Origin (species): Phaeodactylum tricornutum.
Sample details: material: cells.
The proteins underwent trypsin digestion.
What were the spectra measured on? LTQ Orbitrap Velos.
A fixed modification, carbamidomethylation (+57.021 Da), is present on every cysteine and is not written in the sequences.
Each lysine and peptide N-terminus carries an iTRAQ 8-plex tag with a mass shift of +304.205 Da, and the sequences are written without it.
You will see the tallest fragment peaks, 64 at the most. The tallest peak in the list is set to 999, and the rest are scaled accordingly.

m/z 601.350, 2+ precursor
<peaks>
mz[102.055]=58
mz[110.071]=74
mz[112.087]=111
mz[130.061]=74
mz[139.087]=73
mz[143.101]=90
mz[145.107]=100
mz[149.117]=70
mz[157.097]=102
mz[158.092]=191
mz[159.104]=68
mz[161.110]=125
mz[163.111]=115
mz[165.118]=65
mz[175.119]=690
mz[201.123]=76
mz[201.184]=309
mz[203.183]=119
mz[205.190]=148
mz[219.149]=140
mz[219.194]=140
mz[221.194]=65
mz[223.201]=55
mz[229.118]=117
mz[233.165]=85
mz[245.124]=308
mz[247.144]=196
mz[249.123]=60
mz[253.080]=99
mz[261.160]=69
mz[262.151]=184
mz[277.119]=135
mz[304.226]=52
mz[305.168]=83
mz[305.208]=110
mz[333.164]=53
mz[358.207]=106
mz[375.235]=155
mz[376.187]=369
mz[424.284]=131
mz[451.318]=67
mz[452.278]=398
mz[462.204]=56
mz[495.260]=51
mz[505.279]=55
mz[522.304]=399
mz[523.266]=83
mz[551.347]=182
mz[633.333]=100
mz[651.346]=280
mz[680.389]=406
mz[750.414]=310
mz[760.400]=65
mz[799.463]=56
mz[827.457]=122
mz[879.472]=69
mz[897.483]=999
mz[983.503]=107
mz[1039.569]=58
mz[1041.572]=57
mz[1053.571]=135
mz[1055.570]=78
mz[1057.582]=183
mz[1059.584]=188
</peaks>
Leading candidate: FVEFLSR
Chance of being right: 99%
Explained intensity: 52%
Protein match: Importin subunit alpha (PHATRDRAFT_29174, B7G5I4)
Location: 134-140
Order taken from the database: none
Peak annotations:
175.119 y1
262.151 y2
375.235 y3
522.304 y4
651.346 y5
750.414 y6
452.278 b1
551.347 b2
680.389 b3
827.457 b4
158.092 y1-NH3
245.124 y2-NH3
358.207 y3-NH3
505.279 y4-NH3
633.333 y5-H2O
424.284 a1
799.463 a4
201.123 internal LS
229.118 internal VE
233.165 internal FL-CO
249.123 internal EF-CO
261.160 internal FL
277.119 internal EF
376.187 internal VEF
102.055 imm E
112.087 imm R-NH3